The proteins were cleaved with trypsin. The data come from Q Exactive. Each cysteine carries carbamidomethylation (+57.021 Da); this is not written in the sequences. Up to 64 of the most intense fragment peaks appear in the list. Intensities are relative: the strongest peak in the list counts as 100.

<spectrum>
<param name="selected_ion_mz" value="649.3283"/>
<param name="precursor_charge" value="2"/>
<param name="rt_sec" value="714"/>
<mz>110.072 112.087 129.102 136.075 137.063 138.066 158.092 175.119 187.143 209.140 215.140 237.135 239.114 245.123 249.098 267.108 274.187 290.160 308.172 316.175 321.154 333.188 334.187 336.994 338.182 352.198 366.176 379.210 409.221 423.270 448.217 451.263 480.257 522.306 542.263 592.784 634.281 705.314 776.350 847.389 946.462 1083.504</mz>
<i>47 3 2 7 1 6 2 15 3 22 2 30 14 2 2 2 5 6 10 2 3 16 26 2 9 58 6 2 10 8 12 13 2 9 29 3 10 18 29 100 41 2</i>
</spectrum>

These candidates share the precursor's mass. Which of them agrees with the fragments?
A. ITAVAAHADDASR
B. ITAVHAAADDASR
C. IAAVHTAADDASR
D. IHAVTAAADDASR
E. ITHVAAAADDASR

Candidate E. Totals of matched b and y ions: 8 for A, 11 for B, 6 for C, 8 for D and 15 for E.

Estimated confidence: very strong
Ions assigned:
  175.119 y1
  333.188 y3
  448.217 y4
  634.281 y6
  705.314 y7
  776.350 y8
  847.389 y9
  946.462 y10
  1083.504 y11
  542.263 y11++
  592.784 y12++
  215.140 b2
  352.198 b3
  451.263 b4
  522.306 b5
  158.092 y1-NH3
  245.123 y2-NH3
  334.187 b3-H2O
  187.143 a2
  423.270 a4
  209.140 HV-CO internal
  237.135 HV internal
  239.114 TH internal
  308.172 HVA internal
  338.182 THV internal
  379.210 HVAA internal
  409.221 THVA internal
  110.072 imm(H)
  112.087 imm(R-NH3)